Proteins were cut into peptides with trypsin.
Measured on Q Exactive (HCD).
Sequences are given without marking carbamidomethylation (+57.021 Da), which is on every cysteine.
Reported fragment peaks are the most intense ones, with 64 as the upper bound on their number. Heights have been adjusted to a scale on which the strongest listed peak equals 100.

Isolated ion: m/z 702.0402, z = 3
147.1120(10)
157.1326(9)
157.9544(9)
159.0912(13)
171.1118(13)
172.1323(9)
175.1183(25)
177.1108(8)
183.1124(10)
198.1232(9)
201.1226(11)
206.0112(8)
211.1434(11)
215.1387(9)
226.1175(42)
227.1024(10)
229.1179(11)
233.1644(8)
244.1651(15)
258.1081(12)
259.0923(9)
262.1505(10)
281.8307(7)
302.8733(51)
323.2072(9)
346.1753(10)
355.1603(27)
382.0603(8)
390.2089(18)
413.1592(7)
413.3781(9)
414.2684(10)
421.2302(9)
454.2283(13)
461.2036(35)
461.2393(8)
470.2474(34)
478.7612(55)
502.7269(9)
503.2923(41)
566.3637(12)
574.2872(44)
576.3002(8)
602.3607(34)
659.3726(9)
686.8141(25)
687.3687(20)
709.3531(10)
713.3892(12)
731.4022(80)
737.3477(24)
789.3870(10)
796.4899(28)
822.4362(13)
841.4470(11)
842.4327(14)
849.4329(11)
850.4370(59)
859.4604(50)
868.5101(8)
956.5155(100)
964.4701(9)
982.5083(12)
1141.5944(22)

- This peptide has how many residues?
  The peptide is 19 residues long.

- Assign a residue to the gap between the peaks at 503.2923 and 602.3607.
  Subtraction gives 99.0684, which matches the residue mass of valine (V) (99.0684).

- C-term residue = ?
  It is arginine (R).

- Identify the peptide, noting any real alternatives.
  #1 IPFTDIYIGGAPQEVLQSR (almost certain)

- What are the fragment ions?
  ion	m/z
y1	175.1183
y2	262.1505
y3	390.2089
y4	503.2923
y5	602.3607
y6	731.4022
y7	859.4604
y8	956.5155
y8^2+	478.7612
y11	1141.5944
b2	211.1434
b5	574.2872
b6	687.3687
b7	850.4370
y6-H2O	713.3892
y7-H2O	841.4470
y7-NH3	842.4327
y7-H2O^2+	421.2302
y8-NH3^2+	470.2474
a6	659.3726
a7	822.4362
internal IG	171.1118
internal PQ-CO	198.1232
internal DI-CO	201.1226
internal PQ	226.1175
internal DI	229.1179
internal QE	258.1081
internal PFT	346.1753
internal PQE	355.1603
internal PQEV	454.2283
internal PFTD	461.2036
internal PFTDIY	737.3477

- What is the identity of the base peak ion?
  What appears at m/z 956.5155 is y8, namely the last 8 residues (PQEVLQSR), charge 1+.

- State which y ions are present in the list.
  y1, y2, y3, y4, y5, y6, y7, y8 and y11.